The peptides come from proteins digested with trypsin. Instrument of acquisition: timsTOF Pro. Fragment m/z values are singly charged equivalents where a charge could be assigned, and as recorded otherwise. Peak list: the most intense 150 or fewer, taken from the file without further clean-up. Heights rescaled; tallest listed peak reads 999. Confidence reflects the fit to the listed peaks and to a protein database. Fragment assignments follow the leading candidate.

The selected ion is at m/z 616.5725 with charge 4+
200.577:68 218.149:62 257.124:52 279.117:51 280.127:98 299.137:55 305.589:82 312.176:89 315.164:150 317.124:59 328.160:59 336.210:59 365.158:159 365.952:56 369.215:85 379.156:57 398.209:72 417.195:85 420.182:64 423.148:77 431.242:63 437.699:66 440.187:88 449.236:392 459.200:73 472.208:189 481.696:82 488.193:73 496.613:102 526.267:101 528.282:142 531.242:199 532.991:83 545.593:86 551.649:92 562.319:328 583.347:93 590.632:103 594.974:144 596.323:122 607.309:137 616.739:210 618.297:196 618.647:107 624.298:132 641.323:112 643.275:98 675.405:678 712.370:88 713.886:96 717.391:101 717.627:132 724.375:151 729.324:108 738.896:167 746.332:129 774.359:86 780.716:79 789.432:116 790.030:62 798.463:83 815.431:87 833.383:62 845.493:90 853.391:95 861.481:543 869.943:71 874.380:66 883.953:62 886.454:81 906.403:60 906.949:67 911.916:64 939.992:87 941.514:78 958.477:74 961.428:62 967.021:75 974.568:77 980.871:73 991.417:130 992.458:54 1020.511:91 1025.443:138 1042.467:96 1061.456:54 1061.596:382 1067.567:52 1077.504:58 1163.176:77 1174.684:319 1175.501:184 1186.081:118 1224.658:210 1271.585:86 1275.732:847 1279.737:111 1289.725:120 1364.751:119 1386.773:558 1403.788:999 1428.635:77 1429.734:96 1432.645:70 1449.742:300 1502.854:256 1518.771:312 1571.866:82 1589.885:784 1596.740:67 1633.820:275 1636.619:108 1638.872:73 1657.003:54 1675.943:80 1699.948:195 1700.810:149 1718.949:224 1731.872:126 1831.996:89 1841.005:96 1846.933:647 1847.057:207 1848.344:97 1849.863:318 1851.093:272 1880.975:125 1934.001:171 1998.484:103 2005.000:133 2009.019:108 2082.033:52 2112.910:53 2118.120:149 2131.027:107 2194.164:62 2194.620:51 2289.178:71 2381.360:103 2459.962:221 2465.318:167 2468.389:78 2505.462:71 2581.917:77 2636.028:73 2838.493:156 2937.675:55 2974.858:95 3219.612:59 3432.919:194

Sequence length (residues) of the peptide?
Its length is 21 residues.

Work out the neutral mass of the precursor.
Taking the proton mass 1.00728 off the m/z and then multiplying by 4 gives 2462.261 Da.

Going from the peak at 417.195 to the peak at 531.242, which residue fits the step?
It works out to 114.047, which fits asparagine (N) (residue mass 114.043).

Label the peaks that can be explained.
m/z 312.176: y2+
m/z 315.164: internal LSN
m/z 417.195: b4+
m/z 431.242: y6++
m/z 449.236: y3+
m/z 531.242: b5+
m/z 562.319: y4+
m/z 675.405: y5+
m/z 746.332: b7+
m/z 861.481: y6+
m/z 874.380: b8+
m/z 961.428: b9+
m/z 967.021: y16++
m/z 974.568: y7+
m/z 1042.467: b10-H2O+
m/z 1061.596: y8+
m/z 1067.567: y18++
m/z 1174.684: y9+
m/z 1271.585: b12-H2O+
m/z 1275.732: y10+
m/z 1386.773: y11-NH3+
m/z 1403.788: y11+
m/z 1502.854: y12+
m/z 1571.866: y13-H2O+
m/z 1589.885: y13+
m/z 1699.948: y14-H2O+
m/z 2289.178: b20+

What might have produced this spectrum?
SELSNSQQSVQTLSLWLIHHR
Match probability: 99%

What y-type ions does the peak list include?
y2, y3, y4, y5, y6, y7, y8, y9, y10, y11, y12, y13, y16 and y18.